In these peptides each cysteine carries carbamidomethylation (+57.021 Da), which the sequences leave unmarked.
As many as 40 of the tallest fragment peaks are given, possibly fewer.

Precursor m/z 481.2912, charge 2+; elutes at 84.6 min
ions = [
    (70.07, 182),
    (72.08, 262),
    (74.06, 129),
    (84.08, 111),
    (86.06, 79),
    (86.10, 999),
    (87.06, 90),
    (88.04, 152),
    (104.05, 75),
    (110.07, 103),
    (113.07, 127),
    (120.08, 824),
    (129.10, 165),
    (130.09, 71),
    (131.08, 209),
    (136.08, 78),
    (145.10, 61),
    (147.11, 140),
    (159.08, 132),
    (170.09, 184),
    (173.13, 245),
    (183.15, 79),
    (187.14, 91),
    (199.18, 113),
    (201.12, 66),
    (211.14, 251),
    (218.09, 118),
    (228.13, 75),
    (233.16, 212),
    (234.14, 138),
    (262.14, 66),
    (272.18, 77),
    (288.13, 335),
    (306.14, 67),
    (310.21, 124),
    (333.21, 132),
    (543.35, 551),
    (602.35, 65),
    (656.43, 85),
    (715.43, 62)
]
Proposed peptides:
  GTFIPLVSK - confident
Calculated monoisotopic mass: 960.5644 Da
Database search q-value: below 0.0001
Protein's organism: Sparus aurata
Neutral mass: 960.568 Da
Order not shown by the fragments: G1-T2, P5-L6
Labelled peaks: 70.07 imm P; 72.08 imm V; 74.06 imm T; 84.08 imm K-NH3; 86.10 imm L/I; 120.08 imm F; 129.10 y1-H2O; 130.09 y1-NH3; 131.08 a2; 147.11 y1; 159.08 b2; 183.15 internal IP-CO; 211.14 internal IP; 234.14 y2; 272.18 y5^2+; 288.13 b3-H2O; 306.14 b3; 310.21 internal PLV; 333.21 y3; 543.35 y5; 656.43 y6

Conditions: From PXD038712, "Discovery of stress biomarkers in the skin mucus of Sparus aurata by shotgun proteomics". Material from Sparus aurata was analysed. The sample: material: skin mucus; treatment: hypoxia. enzyme=trypsin. For these measurements the instrument was Q Exactive.